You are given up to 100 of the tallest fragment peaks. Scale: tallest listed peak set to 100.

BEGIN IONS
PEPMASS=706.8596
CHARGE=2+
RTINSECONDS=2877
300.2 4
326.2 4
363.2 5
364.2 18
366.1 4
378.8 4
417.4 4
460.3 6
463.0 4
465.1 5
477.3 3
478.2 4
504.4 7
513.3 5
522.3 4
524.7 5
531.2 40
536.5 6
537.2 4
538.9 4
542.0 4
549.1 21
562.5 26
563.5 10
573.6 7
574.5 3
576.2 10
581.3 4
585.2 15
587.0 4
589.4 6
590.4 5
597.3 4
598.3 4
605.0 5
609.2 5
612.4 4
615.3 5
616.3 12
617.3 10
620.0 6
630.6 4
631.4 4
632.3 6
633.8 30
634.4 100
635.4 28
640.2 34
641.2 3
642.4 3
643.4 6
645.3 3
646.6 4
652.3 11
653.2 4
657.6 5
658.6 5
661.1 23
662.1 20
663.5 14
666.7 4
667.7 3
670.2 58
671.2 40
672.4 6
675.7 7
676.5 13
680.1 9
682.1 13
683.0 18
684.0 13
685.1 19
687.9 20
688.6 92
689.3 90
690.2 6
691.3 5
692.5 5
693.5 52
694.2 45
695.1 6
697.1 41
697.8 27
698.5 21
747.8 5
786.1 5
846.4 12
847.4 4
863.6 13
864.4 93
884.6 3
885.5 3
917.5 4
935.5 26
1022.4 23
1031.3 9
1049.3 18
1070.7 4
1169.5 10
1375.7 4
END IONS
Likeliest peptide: GSVFSAPSASGTPNK[Label:13C(6)]
Chance of being right: 0.99
Calculated monoisotopic mass: 1411.7039 Da
Mass error: +0.5 ppm
Matched intensity: 23%
Cleavages seen: 9 of 14
Protein's organism: Mus musculus
Observed mass: 1411.705 Da
Peak labels:
363.2,a4
364.2,y3
465.1,y4
478.2,b5
522.3,y5
531.2,b6-H2O
549.1,b6
576.2,y12-H2O++
585.2,y12++
609.2,y6
680.1,y7
846.4,y9-H2O
864.4,y9
917.5,y10-H2O
935.5,y10
1022.4,y11
1031.3,b12-H2O
1049.3,b12
1169.5,y12

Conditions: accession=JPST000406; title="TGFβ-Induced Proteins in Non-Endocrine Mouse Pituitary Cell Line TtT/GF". In terms of species, the sample is from Mus musculus. The study asks which proteins are induced by TGFβ in the mouse pituitary cell line TtT/GF, which has folliculostellate and pericyte-like properties. SILAC was used: vehicle-treated cells in light medium were mixed with heavy-labelled cells treated with TGFβ or with the TGFβ receptor I inhibitor SB431542, in three experiments, with fractionated samples measured twice. Recorded for this sample: strain: TtT/GF; material: cultured cells; silac mix: vehicle (light) and TGFβ (heavy); fraction: fraction 20. Enzymatic digestion was performed using trypsin. Instrument: LTQ Orbitrap. Fragments were measured at unit resolution, so match them within 0.5 m/z.